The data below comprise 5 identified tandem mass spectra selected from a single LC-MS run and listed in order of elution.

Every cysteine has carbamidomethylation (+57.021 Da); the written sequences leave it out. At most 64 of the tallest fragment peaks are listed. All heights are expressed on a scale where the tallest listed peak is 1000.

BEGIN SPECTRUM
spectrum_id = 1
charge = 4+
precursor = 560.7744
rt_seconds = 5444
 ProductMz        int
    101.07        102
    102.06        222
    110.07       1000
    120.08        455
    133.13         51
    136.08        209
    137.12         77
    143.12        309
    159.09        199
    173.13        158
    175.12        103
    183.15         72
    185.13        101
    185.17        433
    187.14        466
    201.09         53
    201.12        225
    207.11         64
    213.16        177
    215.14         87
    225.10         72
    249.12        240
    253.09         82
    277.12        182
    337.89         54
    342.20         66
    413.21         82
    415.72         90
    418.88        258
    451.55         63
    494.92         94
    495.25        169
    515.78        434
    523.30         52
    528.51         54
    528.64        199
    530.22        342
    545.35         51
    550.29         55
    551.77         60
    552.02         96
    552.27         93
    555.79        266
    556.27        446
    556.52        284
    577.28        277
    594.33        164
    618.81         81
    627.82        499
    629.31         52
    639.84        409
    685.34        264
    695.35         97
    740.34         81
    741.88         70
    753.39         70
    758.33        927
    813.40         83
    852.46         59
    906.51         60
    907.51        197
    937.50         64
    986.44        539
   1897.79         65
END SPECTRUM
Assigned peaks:
- y1+ +R, 175.12
- y5+, 577.28
- y7++ +PR, 415.72
- y9++ +SL, 515.78
- y11++ +HS, 627.82
- y11+++, 418.88
- y12++ +D, 685.34
- y13++ +L, 741.88
- y13+++, 494.92
- y18++++, 528.51
- b4+, 530.22
- b6+ +LD, 758.33
- b8+ +LD, 986.44
- y7-NH3+, 813.40
- y10-H2O++, 550.29
- y11-H2O++, 618.81
- a1+, 102.06
- precursor-H2O++++, 556.27
- precursor-NH3++++, 556.52
- int SL-CO, 173.13
- int SL, 201.12
- int HS, 225.10
- int DH, 253.09
- int LDL, 342.20
- imm(H), 110.07
Proposed sequence: EREDLDLDHSSLPRPMSSR
Probability correct: 90%
Alternatives: -

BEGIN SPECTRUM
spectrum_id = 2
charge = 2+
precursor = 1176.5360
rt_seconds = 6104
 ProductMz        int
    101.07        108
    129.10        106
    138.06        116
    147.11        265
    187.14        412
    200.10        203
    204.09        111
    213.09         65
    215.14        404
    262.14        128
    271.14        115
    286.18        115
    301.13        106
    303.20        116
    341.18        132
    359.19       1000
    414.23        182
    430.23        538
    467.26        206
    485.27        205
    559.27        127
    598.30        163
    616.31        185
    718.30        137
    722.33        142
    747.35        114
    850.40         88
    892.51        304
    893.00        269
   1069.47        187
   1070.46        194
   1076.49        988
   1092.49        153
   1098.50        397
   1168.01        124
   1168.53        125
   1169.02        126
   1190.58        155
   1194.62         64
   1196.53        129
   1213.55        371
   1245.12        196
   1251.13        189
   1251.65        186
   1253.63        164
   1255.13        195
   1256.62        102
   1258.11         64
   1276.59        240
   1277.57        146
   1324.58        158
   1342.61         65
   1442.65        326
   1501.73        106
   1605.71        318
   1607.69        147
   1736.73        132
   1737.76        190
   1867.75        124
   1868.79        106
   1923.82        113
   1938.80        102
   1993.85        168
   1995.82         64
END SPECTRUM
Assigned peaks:
- y1+ +K, 147.11
- y2+ +D, 262.14
- y3+ +P, 359.19
- y4+ +A, 430.23
- y5+ +E, 559.27
- y6+ +Y, 722.33
- y7+ +Q, 850.40
- y9+ +PE, 1076.49
- y10+ +H, 1213.55
- y12+ +TQ, 1442.65
- y13+ +Y, 1605.71
- y18++, 1069.47
- b2+ +TL, 215.14
- b3+ +A, 286.18
- b4+ +Q, 414.23
- b5+ +A, 485.27
- b6+ +M, 616.31
- b7+ +M, 747.35
- b11+, 1276.59
- b17+, 1993.85
- y1-H2O+, 129.10
- y3-H2O+, 341.18
- y10-NH3+, 1196.53
- y11-NH3+, 1324.58
- b5-H2O+, 467.26
- b6-H2O+, 598.30
- a2+, 187.14
- precursor-NH3++, 1168.01
- int AQ, 200.10
- int PD, 213.09
- int AQA, 271.14
- int PEQYEA, 718.30
- imm(Q), 101.07
Proposed sequence: TLAQAMMYTQHPEQYEAPDK
Probability correct: 99%
Alternatives: -

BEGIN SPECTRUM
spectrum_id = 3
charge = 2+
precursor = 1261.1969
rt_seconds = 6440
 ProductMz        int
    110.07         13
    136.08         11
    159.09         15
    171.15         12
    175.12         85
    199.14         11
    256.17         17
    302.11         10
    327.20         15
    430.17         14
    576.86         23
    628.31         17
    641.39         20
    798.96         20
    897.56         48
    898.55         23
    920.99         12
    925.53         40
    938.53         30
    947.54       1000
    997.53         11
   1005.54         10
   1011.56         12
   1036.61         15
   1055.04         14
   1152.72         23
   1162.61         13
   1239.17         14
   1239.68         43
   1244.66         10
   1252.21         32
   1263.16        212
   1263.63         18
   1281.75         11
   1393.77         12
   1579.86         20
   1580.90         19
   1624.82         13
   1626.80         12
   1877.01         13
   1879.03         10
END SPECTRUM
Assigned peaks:
- y1+ +R, 175.12
- y8+, 897.56
- y10+ +VR, 1152.72
- y11+ +E, 1281.75
- y11++, 641.39
- y14++ +SVE, 798.96
- y17++ +PTV, 947.54
- b2+ +VV, 199.14
- b3+ +G, 256.17
- b4+ +A, 327.20
- b6+ +WD, 628.31
- b15+, 1624.82
- y9-NH3+, 1036.61
- y12-NH3+, 1393.77
- y14-NH3+, 1579.86
- y17-H2O++, 938.53
- a2+, 171.15
- int WD, 302.11
- int GAWD, 430.17
- imm(W), 159.09
Proposed sequence: VVGAWDPTVSVEEVRPQITALVR
Probability correct: 90%
Alternatives: -

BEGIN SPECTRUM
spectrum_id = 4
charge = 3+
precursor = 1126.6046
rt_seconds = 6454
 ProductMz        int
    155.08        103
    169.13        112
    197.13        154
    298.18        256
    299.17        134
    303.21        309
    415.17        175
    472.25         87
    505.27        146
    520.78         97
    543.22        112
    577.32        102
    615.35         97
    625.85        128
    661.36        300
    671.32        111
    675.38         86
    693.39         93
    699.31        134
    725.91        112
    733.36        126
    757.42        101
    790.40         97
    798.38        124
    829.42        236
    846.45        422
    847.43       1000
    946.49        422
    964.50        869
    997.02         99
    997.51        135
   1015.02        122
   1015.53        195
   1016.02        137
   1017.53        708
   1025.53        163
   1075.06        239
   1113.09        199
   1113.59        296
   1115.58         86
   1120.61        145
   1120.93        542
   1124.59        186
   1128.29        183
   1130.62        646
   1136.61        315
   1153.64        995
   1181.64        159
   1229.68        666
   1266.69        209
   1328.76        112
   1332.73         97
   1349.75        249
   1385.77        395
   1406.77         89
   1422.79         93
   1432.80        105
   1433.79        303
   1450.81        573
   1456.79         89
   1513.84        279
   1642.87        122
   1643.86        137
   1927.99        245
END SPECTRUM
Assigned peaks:
- y2+ +RK, 303.21
- y4+ +SD, 505.27
- y6+ +GV, 661.36
- y7+ +E, 790.40
- y8+ +G, 847.43
- y9+ +V, 946.49
- y10+ +A, 1017.53
- y11+ +I, 1130.62
- y12+ +V, 1229.68
- y12++, 615.35
- y13+ +V, 1328.76
- y14+ +G, 1385.77
- y14++, 693.39
- y16+ +GA, 1513.84
- y16++, 757.42
- y17+ +E, 1642.87
- y20+ +PGM, 1927.99
- y20++, 964.50
- y21++ +T, 1015.02
- y23++ +PV, 1113.09
- y26++ +PPL, 1266.69
- b3+ +QGL, 299.17
- b6+ +YDR, 733.36
- b7+ +L, 846.45
- b8++ +P, 472.25
- b9++ +P, 520.78
- b10+ +L, 1153.64
- b10++, 577.32
- b11++ +P, 625.85
- b12+ +V, 1349.75
- b12++, 675.38
- b13+ +T, 1450.81
- b13++, 725.91
- b19++, 997.02
- b20++ +G, 1025.53
- b21++ +V, 1075.06
- b22++ +V, 1124.59
- y11-NH3+, 1113.59
- b7-NH3+, 829.42
- b10-NH3+, 1136.61
- b12-NH3+, 1332.73
- b13-H2O+, 1432.80
- b13-NH3+, 1433.79
- b22-H2O++, 1115.58
- precursor-H2O+++, 1120.61
- precursor-NH3+++, 1120.93
- int PG, 155.08
- int PV-CO, 169.13
- int PV, 197.13
- int PVT, 298.18
- int PGME, 415.17
- int PGMEGA, 543.22
- y21++ 13C, 1015.53
Proposed sequence: QGLYDRLPPLPVTPGMEGAGVVIAVGEGVSDRK
Probability correct: 99%
Alternatives: -

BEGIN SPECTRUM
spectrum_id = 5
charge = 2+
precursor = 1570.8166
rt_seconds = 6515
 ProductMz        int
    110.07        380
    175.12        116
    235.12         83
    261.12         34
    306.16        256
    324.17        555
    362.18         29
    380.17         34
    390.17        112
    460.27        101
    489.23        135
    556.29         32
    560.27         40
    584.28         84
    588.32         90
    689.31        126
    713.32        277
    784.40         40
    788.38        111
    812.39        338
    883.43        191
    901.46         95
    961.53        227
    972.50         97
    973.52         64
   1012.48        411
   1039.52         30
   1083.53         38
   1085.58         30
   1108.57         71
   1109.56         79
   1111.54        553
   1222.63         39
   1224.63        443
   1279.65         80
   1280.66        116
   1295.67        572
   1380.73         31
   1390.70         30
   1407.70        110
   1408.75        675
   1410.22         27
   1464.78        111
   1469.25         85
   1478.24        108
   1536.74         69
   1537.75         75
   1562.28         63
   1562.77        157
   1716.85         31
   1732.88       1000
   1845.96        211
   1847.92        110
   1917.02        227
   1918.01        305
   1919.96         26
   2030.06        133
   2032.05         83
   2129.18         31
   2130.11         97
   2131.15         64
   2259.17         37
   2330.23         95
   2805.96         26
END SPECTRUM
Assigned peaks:
- y1+ +R, 175.12
- y3+ +WV, 460.27
- y4+ +Q, 588.32
- y7+ +PYL, 961.53
- y8+ +F, 1108.57
- y9+ +N, 1222.63
- y10+ +G, 1279.65
- y11+ +Q, 1407.70
- y12+ +E, 1536.74
- y14+ +PV, 1732.88
- y15+ +L, 1845.96
- y16+ +A, 1917.02
- y17+ +I, 2030.06
- y18+ +V, 2129.18
- b3+ +SVH, 324.17
- b5+ +PY, 584.28
- b6+ +E, 713.32
- b7+ +V, 812.39
- b8+ +A, 883.43
- b9+ +E, 1012.48
- b10+ +V, 1111.54
- b11+ +I, 1224.63
- b12+ +A, 1295.67
- b13+ +L, 1408.75
- y11-NH3+, 1390.70
- y25-NH3++, 1469.25
- b3-H2O+, 306.16
- b21-H2O+, 2259.17
- a5+, 556.29
- a7+, 784.40
- precursor-NH3++, 1562.28
- int HP, 235.12
- int PY, 261.12
- int PYE, 390.17
- int PYEV, 489.23
- int PYEVA, 560.27
- int PYEVAE, 689.31
- imm(H), 110.07
- y12+ 13C, 1537.75
- precursor-NH3++ 13C, 1562.77
- y16+ 13C, 1918.01
Proposed sequence: SVHPYEVAEVIALPVEQGNFPYLQWVR
Probability correct: 99%
Alternatives: -

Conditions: This one is from Homo sapiens. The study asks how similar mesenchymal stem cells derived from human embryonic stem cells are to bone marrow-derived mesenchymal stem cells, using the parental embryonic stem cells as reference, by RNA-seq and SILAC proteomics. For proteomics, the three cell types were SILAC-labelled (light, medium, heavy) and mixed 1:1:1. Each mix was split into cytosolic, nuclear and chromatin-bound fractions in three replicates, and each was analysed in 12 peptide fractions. Sample details: material: cultured cells; method: SILAC triplex (light, medium, heavy), Q Exactive HCD DDA; mixed cell types: embryonic stem cells, embryonic stem cell-derived MSC, bone marrow-derived MSC; extract: cytosolic protein fraction; fraction: 2. The protease here was trypsin. Fragmentation: HCD.